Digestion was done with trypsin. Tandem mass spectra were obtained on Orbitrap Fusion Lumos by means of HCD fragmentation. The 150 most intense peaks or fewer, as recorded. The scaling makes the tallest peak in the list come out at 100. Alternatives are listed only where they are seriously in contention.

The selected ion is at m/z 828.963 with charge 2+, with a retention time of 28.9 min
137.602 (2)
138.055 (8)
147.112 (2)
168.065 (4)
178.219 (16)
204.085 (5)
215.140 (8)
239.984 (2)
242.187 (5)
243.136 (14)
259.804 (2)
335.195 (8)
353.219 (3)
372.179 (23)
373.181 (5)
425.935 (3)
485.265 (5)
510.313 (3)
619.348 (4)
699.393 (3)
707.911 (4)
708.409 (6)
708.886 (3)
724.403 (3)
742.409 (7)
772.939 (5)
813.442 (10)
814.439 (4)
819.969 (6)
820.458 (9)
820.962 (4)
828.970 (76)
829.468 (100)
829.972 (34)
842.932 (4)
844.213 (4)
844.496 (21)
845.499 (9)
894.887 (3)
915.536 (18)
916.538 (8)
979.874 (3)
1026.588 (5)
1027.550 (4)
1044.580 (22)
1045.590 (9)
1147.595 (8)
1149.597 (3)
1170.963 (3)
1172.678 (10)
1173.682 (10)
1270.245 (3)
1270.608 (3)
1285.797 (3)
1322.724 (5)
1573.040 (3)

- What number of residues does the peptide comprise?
  Residues: 15.

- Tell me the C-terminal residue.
  Lysine, written K.

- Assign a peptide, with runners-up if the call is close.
  1. IEELKEAPKNGISTK [firm]

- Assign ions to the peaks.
  147.112 y1+, 215.140 a2+, 242.187 int. LK, 243.136 b2+, 335.195 y3+, 372.179 b3+, 373.181 b3+ 13C, 485.265 b4+, 619.348 y6+, 699.393 y13-NH3++, 707.911 y13++, 708.409 y13++ 13C, 724.403 b6-H2O+, 742.409 b6+, 813.442 b7+, 814.439 b7+ 13C, 819.969 p-H2O++, 820.458 p-NH3++, 820.962 p-NH3++ 13C, 828.970 p++, 829.468 p++ 13C, 829.972 p++ 13C2, 844.496 y8+, 845.499 y8+ 13C, 915.536 y9+, 916.538 y9+ 13C, 1027.550 y10-NH3+, 1044.580 y10+, 1045.590 y10+ 13C, 1172.678 y11+, 1173.682 y11+ 13C, 1322.724 b12+